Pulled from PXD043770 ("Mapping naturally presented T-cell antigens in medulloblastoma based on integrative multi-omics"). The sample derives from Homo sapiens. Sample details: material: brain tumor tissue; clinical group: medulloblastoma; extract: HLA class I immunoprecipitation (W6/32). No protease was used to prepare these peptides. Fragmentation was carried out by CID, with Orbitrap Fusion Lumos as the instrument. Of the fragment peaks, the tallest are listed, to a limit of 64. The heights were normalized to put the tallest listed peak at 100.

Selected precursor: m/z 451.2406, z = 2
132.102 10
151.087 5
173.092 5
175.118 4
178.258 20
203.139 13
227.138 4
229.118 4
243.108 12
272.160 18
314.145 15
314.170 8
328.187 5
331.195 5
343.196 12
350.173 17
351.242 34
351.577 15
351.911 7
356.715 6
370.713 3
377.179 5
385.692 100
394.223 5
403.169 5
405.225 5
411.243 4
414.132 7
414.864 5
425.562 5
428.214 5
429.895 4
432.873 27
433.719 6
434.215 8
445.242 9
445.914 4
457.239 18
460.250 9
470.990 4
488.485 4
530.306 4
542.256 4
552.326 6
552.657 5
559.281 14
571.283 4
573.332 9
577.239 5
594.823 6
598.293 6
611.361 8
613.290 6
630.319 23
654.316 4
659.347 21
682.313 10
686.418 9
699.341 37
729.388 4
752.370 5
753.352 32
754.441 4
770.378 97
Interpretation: TAVANNQAL
Certainty: confident, 99%
Also possible: none
Precursor mass error: +0.2 ppm
Explained intensity: 47%
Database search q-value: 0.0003
From protein: Calcitonin gene-related peptide type 1 receptor (CALCRL, Q16602)
Residues: 196-204
Organism: Homo sapiens
Measured neutral mass: 900.467 Da
Ions assigned:
132.102: y1
173.092: b2
203.139: y2
243.108: int NQ
272.160: b3
314.145: int NQA
314.170: y3-NH3
331.195: y3
343.196: b4
428.214: y4-NH3
445.242: y4
457.239: b5
542.256: y5-NH3
559.281: y5
571.283: b6
613.290: y6-NH3
630.319: y6
682.313: b7-NH3
699.341: b7
729.388: y7
752.370: b8-H2O
753.352: b8-NH3
770.378: b8